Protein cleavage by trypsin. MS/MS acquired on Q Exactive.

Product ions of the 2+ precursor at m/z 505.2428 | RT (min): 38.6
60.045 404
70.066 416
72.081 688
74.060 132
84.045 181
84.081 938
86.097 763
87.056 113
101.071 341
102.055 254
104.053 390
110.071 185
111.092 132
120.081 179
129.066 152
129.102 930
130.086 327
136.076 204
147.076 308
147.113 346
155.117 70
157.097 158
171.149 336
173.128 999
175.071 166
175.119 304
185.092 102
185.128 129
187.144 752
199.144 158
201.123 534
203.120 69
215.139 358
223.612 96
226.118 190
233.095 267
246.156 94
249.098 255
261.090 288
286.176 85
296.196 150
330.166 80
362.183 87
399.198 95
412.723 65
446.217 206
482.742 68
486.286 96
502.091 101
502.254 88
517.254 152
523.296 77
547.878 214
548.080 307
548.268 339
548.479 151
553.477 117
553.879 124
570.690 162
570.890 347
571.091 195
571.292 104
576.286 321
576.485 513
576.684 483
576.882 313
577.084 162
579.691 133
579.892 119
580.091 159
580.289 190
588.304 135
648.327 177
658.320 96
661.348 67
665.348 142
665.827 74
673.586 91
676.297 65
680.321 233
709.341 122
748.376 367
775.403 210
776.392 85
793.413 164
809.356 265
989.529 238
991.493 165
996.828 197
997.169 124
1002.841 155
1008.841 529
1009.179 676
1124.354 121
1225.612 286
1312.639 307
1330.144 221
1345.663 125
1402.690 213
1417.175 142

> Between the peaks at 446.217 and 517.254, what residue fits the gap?
Between the peaks lies a gap of 71.037, matching alanine (A), for which the residue mass is 71.037.

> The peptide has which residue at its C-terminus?
It is arginine (R).

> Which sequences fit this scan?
{"TVEYAPC[Propionamide]R": "high"}

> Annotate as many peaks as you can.
173.13 a2
72.08 immonium V
201.12 b2
70.07 immonium P
175.12 y1
809.36 y6
102.06 immonium E
680.32 y5
446.22 y3
136.08 immonium Y
84.05 immonium E-H2O
517.25 y4
74.06 a1
330.17 b3